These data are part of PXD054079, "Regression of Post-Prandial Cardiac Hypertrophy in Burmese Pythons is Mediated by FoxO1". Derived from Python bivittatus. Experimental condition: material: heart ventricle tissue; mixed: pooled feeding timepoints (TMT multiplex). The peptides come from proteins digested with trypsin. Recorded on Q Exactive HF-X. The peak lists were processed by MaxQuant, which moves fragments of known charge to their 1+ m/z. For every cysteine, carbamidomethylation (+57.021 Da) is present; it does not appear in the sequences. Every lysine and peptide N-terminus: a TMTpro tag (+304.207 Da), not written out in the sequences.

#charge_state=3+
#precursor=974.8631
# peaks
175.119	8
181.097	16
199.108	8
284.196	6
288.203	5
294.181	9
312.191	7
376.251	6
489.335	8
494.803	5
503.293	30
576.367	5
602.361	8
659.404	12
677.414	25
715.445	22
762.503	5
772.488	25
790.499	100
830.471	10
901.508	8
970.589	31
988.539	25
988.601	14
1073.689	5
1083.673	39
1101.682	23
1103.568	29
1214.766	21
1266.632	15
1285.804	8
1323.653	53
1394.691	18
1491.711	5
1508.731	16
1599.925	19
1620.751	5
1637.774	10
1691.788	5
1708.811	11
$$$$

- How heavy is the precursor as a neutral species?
  2921.567 Da, obtained as 3 × (m/z − 1.00728).

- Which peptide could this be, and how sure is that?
  ALSTLPTIIAENAGYDSADLVSQLR (prob. 99%)

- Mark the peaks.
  [(175.119, "y1"), (181.097, "internal PT-H2O"), (199.108, "internal PT"), (288.203, "y2"), (294.181, "internal TLP-H2O"), (312.191, "internal TLP"), (376.251, "b1"), (489.335, "b2"), (503.293, "y4"), (576.367, "b3"), (602.361, "y5"), (659.404, "b4-H2O"), (677.414, "b4"), (715.445, "y6"), (762.503, "a5"), (772.488, "b5-H2O"), (790.499, "b5"), (830.471, "y7"), (901.508, "y8"), (970.589, "b7-H2O"), (988.539, "y9"), (988.601, "b7"), (1073.689, "a8"), (1083.673, "b8-H2O"), (1101.682, "b8"), (1103.568, "y10"), (1214.766, "b9"), (1266.632, "y11"), (1285.804, "b10"), (1323.653, "y12"), (1394.691, "y13"), (1491.711, "y14-NH3"), (1508.731, "y14"), (1599.925, "b13"), (1620.751, "y15-NH3"), (1637.774, "y15"), (1691.788, "y16-NH3"), (1708.811, "y16")]

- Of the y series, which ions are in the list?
  y1, y2, y4, y5, y6, y7, y8, y9, y10, y11, y12, y13, y14, y15 and y16.